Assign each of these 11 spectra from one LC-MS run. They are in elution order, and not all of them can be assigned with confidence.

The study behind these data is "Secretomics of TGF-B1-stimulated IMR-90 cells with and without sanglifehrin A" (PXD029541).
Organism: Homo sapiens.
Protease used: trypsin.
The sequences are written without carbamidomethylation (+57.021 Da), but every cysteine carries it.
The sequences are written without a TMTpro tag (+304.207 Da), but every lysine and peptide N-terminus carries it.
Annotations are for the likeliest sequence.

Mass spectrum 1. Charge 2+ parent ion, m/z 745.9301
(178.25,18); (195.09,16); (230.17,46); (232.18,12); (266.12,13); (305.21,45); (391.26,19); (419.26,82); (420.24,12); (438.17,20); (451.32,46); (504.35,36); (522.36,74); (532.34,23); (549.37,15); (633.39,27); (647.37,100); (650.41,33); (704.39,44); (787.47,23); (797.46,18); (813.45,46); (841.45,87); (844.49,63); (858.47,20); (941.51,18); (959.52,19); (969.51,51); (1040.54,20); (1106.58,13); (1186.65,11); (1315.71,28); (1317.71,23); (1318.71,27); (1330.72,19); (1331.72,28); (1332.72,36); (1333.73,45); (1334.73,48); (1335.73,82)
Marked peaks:
internal GH 195.09
internal HQ 266.12
intact tag 305.21
a1 391.26
b1 419.26
internal N[Deamidated]GHQ 438.17
y1 451.32
a2 504.35
y2 522.36
b2 532.34
y3-NH3 633.39
b3 647.37
y3 650.41
b4 704.39
y4 787.47
a5 813.45
b5 841.45
y5 844.49
a6 941.51
y6 959.52
b6 969.51
b7 1040.54
Top candidate: NIN[Deamidated]GHQAK (99%)

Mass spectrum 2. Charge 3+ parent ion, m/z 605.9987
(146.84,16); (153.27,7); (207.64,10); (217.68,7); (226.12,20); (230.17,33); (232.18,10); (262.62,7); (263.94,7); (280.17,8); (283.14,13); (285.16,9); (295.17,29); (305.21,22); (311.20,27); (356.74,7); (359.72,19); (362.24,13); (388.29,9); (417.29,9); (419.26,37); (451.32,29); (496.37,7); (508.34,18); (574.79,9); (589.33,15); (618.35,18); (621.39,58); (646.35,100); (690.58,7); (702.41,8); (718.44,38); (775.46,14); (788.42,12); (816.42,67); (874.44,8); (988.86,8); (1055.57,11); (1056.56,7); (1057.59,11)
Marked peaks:
internal PQ 226.12
internal GPQ 283.14
intact tag 305.21
y3++ 311.20
y4++ 359.72
b1 362.24
b2 419.26
y1 451.32
y2 508.34
b4 589.33
a5 618.35
y3 621.39
b5 646.35
y4 718.44
y5 775.46
a7 788.42
b7 816.42
y8 1057.59
Top candidate: GGP[Oxidation]GGP[Oxidation]GPQGPP[Oxidation]GK (75%)

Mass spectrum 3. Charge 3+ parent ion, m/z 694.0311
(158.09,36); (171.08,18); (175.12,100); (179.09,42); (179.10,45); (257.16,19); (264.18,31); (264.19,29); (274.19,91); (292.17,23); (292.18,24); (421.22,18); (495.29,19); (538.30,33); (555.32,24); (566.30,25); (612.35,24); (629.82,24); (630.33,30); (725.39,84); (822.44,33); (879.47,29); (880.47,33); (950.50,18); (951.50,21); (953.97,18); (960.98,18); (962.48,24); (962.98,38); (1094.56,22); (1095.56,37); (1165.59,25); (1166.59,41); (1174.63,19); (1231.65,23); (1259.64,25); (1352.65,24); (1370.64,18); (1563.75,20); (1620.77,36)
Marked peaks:
y1-NH3 158.09
y1 175.12
y5-NH3 538.30
y5 555.32
y6 612.35
b11++ 629.82
b11++ iso1 630.33
y7 725.39
y8 822.44
y9 879.47
y10 950.50
y10 iso1 951.50
y12 1094.56
y13 1165.59
Top candidate: RGPNGEAGSAGPP[Oxidation]GPP[Oxidation]GLR (70%)

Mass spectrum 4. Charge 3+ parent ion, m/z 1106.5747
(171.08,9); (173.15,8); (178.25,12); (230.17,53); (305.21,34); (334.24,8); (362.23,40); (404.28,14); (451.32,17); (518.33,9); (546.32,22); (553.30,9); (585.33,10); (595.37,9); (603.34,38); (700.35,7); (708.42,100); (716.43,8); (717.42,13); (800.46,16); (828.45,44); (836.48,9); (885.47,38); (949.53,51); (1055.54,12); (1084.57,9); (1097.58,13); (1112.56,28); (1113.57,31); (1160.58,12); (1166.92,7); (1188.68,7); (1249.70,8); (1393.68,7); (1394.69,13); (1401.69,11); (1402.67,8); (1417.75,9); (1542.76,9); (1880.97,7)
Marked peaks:
internal GP[Oxidation] 171.08
intact tag 305.21
a1 334.24
b1 362.23
y1 451.32
a3 518.33
b3 546.32
b4-H2O 585.33
y3 595.37
b4 603.34
y4 708.42
a6 800.46
b6 828.45
y6 836.48
b7 885.47
y7 949.53
b9 1055.54
a10 1084.57
b10 1112.56
b10 iso1 1113.57
y12 1393.68
Top candidate: GPSGPQGP[Oxidation]GGP[Oxidation]P[Oxidation]GPKGNSGEP[Oxidation]GAP[Oxidation]GSK (35%); GPSGPQGP[Oxidation]GGPP[Oxidation]GP[Oxidation]KGNSGEP[Oxidation]GAP[Oxidation]GSK (35%)
Same sequence; the site is what is uncertain.

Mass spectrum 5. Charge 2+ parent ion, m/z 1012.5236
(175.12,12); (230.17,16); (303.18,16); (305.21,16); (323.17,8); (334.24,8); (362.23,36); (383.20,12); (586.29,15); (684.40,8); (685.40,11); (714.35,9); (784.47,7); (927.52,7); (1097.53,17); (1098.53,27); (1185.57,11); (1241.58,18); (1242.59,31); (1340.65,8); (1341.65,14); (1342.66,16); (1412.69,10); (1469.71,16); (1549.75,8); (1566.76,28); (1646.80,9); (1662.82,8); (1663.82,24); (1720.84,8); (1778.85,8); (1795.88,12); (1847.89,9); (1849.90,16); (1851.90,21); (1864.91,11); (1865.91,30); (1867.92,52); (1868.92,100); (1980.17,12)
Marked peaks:
y1 175.12
y3 303.18
intact tag 305.21
internal PPGA 323.17
a1 334.24
b1 362.23
y6 586.29
b5 684.40
y8 714.35
b8 927.52
y12 1097.53
y14 1241.58
y15 1340.65
y19 1662.82
Top candidate: GPPGAVGSP[Oxidation]GVNGAPGEAGR (35%)

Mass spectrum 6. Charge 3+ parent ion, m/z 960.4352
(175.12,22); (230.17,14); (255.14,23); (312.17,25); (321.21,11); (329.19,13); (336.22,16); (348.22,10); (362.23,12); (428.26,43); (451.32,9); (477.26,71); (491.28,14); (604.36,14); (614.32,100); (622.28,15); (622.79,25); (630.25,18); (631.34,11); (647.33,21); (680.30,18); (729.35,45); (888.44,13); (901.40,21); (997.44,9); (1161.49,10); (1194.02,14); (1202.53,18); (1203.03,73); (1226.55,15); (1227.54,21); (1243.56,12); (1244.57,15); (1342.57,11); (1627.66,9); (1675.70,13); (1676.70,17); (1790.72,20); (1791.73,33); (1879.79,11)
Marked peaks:
y1 175.12
y2-NH3 255.14
y3-NH3 312.17
y3 329.19
b1 362.23
y4 428.26
b2 477.26
y6 614.32
y12++ 622.28
b4 647.33
y7 729.35
b7 888.44
y9 901.40
y12 1243.56
y12 iso1 1244.57
Top candidate: GDP[Oxidation]GPSGPP[Oxidation]GPPGDDGERGDDGEVGPR (15%); GDP[Oxidation]GPSGPPGPP[Oxidation]GDDGERGDDGEVGPR (15%)
Same sequence; the site is what is uncertain.

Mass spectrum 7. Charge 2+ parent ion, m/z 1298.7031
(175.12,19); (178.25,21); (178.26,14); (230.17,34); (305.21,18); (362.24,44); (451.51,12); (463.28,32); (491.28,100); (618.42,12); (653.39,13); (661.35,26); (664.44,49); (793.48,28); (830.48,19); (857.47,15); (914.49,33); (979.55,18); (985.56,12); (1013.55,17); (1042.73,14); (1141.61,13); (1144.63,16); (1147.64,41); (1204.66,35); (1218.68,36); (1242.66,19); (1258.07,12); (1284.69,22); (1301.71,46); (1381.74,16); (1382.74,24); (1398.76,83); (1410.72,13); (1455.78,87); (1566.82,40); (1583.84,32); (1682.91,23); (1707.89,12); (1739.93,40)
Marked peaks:
y1 175.12
intact tag 305.21
b1 362.24
a2 463.28
b2 491.28
b4 661.35
y3 664.44
y4 793.48
b6 857.47
b7 914.49
y6 979.55
a8 985.56
b8 1013.55
b9 1141.61
y8 1147.64
y9 1204.66
y10-NH3 1284.69
y10 1301.71
y11-NH3 1381.74
y11-NH3 iso1 1382.74
y11 1398.76
y12 1455.78
y13-NH3 1566.82
y13 1583.84
y14 1682.91
y15 1739.93
Top candidate: GEP[Oxidation]GPVGVQGPPGPAGEEGKR (75%)

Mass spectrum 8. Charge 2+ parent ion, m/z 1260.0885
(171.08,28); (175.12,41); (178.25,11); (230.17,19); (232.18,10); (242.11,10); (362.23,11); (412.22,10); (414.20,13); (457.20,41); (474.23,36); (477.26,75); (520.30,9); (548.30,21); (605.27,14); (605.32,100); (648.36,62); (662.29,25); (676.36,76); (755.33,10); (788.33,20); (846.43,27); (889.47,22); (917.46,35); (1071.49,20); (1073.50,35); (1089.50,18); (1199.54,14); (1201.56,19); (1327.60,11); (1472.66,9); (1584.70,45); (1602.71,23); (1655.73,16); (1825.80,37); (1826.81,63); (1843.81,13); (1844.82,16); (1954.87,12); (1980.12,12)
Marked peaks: none made
Top candidate: no confident match

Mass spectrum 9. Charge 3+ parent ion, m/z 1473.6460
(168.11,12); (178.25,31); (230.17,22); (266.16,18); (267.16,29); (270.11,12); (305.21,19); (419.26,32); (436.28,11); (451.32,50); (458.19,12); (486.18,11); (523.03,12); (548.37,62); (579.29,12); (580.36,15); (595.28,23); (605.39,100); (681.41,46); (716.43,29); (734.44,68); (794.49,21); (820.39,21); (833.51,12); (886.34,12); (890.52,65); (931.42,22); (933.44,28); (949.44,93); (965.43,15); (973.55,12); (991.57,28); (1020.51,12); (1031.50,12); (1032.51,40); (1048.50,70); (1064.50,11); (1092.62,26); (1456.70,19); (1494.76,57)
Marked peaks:
internal PDG 270.11
intact tag 305.21
b1 419.26
y1 451.32
internal P[Oxidation]TDQ 458.19
internal PDGSE 486.18
y2 548.37
b2 579.29
y3 605.39
y4-H2O 716.43
y4 734.44
b5 820.39
y5 833.51
y6 890.52
b6-H2O 931.42
b6 949.44
y7 991.57
a7 1020.51
b7 1048.50
y8 1092.62
Top candidate: NCP[Oxidation]GAEVP[Oxidation]EGECCP[Oxidation]VCPDGSESP[Oxidation]TDQETTGVEGPK (10%); NCP[Oxidation]GAEVP[Oxidation]EGECCPVCP[Oxidation]DGSESP[Oxidation]TDQETTGVEGPK (10%); NCP[Oxidation]GAEVPEGECCP[Oxidation]VCP[Oxidation]DGSESP[Oxidation]TDQETTGVEGPK (10%); NCP[Oxidation]GAEVP[Oxidation]EGECCP[Oxidation]VCP[Oxidation]DGSESPTDQETTGVEGPK (10%)
Same sequence; the site is what is uncertain.

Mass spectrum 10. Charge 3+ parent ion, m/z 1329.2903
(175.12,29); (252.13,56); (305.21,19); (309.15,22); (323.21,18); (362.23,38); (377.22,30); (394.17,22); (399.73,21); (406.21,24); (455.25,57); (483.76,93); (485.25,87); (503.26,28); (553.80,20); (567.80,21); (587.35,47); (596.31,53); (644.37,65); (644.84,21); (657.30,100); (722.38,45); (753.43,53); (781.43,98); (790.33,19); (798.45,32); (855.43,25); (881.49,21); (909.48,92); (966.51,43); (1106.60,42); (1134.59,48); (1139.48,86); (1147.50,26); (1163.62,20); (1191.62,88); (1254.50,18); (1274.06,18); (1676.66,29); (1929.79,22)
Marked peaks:
y1 175.12
internal GPP 252.13
intact tag 305.21
internal GPPG 309.15
b1 362.23
internal PGPPG 406.21
b6++ 455.25
b7++ 483.76
y3 485.25
internal PPGPPG 503.26
b9++ 567.80
b3 587.35
b10++ 596.31
b4 644.37
b11++ 644.84
y5 657.30
a5 753.43
b5 781.43
b16++ 855.43
a6 881.49
b6 909.48
b7 966.51
a9 1106.60
b9 1134.59
y9 1139.48
a10 1163.62
b10 1191.62
y10 1254.50
Top candidate: GPQGHQGPAGPP[Oxidation]GPPGPPGPPGVSGGGYDFGYDGDFYR (20%); GPQGHQGPAGPPGPP[Oxidation]GPPGPPGVSGGGYDFGYDGDFYR (20%)
Same sequence; the site is what is uncertain.

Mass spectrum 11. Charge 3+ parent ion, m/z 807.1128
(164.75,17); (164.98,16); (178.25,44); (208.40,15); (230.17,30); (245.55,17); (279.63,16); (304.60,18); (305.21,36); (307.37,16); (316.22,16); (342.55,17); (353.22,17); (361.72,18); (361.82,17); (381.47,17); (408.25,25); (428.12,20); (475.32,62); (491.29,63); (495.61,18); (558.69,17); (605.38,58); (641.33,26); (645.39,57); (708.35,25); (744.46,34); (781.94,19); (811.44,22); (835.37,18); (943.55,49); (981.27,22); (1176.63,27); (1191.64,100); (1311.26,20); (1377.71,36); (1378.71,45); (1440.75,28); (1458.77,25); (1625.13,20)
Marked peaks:
intact tag 305.21
b2 475.32
y7 641.33
b4 645.39
b5 744.46
y9 811.44
b8 943.55
y13 1191.64
y15 1377.71
y15 iso1 1378.71
y16-H2O 1458.77
Top candidate: GLP[Oxidation]GVAGAVGEP[Oxidation]GPLGIAGPP[Oxidation]GAR (35%)